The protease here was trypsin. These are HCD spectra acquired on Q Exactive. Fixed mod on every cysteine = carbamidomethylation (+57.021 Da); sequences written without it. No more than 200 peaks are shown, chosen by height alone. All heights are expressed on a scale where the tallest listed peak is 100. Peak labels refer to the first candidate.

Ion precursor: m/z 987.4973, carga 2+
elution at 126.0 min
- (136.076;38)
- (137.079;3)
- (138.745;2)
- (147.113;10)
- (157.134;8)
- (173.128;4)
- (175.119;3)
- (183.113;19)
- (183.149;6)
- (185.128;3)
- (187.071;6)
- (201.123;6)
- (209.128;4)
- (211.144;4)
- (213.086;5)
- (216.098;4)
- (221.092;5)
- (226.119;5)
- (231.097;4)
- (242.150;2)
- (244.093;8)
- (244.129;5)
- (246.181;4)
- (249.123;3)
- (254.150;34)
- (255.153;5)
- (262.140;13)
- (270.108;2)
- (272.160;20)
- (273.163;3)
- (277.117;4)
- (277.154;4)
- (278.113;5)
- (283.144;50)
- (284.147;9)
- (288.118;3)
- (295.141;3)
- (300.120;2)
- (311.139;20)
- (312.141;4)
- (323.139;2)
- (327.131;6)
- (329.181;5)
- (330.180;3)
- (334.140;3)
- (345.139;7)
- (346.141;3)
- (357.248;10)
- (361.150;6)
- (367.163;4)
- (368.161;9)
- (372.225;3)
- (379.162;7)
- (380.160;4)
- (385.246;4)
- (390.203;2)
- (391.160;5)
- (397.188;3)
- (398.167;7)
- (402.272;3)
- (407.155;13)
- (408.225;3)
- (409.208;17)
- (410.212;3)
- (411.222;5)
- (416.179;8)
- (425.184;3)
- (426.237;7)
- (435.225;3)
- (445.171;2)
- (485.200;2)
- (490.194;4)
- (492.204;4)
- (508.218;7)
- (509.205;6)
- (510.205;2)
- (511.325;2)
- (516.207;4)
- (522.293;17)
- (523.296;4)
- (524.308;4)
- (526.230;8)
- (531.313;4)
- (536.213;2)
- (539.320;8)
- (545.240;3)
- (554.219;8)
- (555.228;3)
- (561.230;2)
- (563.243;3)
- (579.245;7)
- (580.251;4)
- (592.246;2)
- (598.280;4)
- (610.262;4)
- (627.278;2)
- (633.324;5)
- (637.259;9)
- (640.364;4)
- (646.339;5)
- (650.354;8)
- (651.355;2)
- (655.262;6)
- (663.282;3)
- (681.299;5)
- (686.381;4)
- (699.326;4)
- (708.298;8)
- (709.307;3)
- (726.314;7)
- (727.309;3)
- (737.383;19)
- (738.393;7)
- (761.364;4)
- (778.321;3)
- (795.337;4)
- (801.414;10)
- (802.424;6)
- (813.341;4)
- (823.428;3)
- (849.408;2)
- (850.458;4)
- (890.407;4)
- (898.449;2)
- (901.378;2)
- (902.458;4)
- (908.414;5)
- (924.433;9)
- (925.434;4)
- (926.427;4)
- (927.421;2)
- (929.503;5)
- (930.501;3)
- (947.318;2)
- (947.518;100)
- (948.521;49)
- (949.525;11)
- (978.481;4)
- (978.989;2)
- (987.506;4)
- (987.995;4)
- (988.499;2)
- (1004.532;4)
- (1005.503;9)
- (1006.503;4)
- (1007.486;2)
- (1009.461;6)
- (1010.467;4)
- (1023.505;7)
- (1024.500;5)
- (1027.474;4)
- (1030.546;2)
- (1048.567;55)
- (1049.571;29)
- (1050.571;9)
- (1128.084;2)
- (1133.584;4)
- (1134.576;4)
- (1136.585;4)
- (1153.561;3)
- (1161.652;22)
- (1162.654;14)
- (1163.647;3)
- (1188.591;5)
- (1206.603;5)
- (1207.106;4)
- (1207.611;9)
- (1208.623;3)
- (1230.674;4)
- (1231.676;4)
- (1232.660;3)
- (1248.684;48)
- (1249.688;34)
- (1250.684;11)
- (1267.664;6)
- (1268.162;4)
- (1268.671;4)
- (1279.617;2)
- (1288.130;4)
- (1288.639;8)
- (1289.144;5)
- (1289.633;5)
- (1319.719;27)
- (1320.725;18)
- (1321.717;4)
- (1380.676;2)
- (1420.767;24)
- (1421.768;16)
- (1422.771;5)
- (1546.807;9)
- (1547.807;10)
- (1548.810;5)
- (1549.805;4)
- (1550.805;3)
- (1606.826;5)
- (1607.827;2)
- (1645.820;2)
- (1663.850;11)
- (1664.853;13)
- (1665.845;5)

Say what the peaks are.
- 147.113: y1 +K
- 262.140: y2 +D
- 409.208: y3 +F
- 522.293: y4 +L
- 650.354: y5 +Q
- 737.383: y6 +S
- 947.518: y8 +PL
- 1048.567: y9 +T
- 1161.652: y10 +L
- 1248.684: y11 +S
- 1319.719: y12 +A
- 1420.767: y13 +T
- 1606.826: y15 +GE
- 1663.850: y16 +G
- 311.139: b2 +FY
- 368.161: b3 +G
- 425.184: b4 +G
- 554.219: b5 +E
- 726.314: b7 +TA
- 813.341: b8 +S
- 1027.474: b10 +LT
- 244.129: y2-H2O
- 633.324: y5-NH3
- 929.503: y8-H2O
- 1230.674: y11-H2O
- 823.428: y16-H2O²⁺
- 536.213: b5-H2O
- 637.259: b6-H2O
- 708.298: b7-H2O
- 795.337: b8-H2O
- 908.414: b9-H2O
- 1009.461: b10-H2O
- 283.144: a2
- 397.188: a4
- 526.230: a5
- 173.128: SL-CO internal
- 183.113: SL-H2O internal
- 183.149: PL-CO internal
- 187.071: GE internal
- 201.123: SL internal
- 211.144: PL internal
- 213.086: ET-H2O internal
- 216.098: SQ internal
- 221.092: YG internal
- 231.097: ET internal
- 242.150: QL internal
- 244.093: GGE internal
- 254.150: ASL-H2O internal
- 270.108: GET-H2O internal
- 272.160: ASL internal
- 278.113: YGG internal
- 288.118: GET internal
- 329.181: LSQ internal
- 345.139: GGET internal
- 407.155: YGGE internal
- 426.237: PLSQ internal
- 539.320: PLSQL internal
- 136.076: Y immonium
- 137.079: Y immonium+i
- 255.153: ASL-H2O internal+i
- 273.163: ASL internal+i
- 284.147: a2+i
- 312.141: b2+i
- 346.141: GGET internal+i
- 410.212: y3+i
- 523.296: y4+i
- 555.228: b5+i
- 651.355: y5+i
- 709.307: b7-H2O+i
- 930.501: y8-H2O+i
- 948.521: y8+i
- 949.525: y8+2i
- 1010.467: b10-H2O+i
- 1049.571: y9+i
- 1050.571: y9+2i
- 1162.654: y10+i
- 1231.676: y11-H2O+i
- 1249.688: y11+i
- 1250.684: y11+2i
- 1320.725: y12+i
- 1421.768: y13+i
- 1422.771: y13+2i
- 1607.827: y15+i
- 1664.853: y16+i
- 1665.845: y16+2i

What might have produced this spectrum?
FYGGETASLTPLSQLFDK
ID confidence: almost certain

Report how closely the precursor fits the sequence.
Theory gives m/z 987.4964; the error is then +0.9 ppm.

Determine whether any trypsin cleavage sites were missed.
No.

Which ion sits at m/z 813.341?
Ion: b8. m/z: 813.341. Corresponds to the first 8 residues (FYGGETAS), charge 1+.